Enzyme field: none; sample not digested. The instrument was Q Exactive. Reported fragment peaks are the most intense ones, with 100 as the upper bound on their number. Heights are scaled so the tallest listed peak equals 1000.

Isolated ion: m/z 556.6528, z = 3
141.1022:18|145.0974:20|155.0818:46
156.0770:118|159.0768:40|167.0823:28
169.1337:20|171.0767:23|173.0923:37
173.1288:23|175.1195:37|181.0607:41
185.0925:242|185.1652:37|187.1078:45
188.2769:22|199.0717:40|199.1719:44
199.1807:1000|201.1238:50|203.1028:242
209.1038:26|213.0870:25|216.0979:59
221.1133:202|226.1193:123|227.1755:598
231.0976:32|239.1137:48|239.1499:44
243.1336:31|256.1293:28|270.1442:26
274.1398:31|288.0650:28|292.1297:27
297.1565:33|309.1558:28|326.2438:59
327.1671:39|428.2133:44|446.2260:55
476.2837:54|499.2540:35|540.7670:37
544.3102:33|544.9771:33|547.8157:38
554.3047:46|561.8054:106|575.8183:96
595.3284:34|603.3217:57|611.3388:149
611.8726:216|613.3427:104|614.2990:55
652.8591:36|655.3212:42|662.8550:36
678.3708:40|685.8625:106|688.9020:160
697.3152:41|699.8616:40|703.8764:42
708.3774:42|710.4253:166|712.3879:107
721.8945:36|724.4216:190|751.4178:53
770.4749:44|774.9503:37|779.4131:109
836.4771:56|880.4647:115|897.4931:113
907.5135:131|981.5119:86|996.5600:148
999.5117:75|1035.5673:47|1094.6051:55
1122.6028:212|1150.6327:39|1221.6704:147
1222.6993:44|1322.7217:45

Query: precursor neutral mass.
Applying (m/z − 1.00728) × 3 yields 1666.937 Da.

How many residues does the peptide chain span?
Number of residues: 16.

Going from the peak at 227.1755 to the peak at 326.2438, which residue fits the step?
The gap equals 99.0683 and corresponds to valine (V), which has a residue mass of 99.0684.

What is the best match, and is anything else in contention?
1) LIVSQKTPRAQPGATT | confident, 99%

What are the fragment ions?
internal-AT-CO 145.0974
internal-PG 155.0818
internal-AT 173.0923
internal-VS 187.1078
a(2) 199.1807
y(2)-H2O 203.1028
internal-SQ 216.0979
y(2) 221.1133
internal-QP 226.1193
b(2) 227.1755
y(3)-H2O 274.1398
internal-AQP 297.1565
b(3) 326.2438
internal-PGAT 327.1671
y(5)-H2O 428.2133
y(5) 446.2260
b(11)(2+) 611.8726
y(13)-H2O(2+) 662.8550
b(13)(2+) 688.9020
y(14)-H2O(2+) 712.3879
b(14)(2+) 724.4216
b(7) 770.4749
b(15)(2+) 774.9503
y(9)-H2O 880.4647
y(10)-H2O 981.5119
y(10) 999.5117

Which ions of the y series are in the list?
y2, y5 and y10.

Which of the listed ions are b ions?
b2, b3, b7, b11, b13, b14 and b15.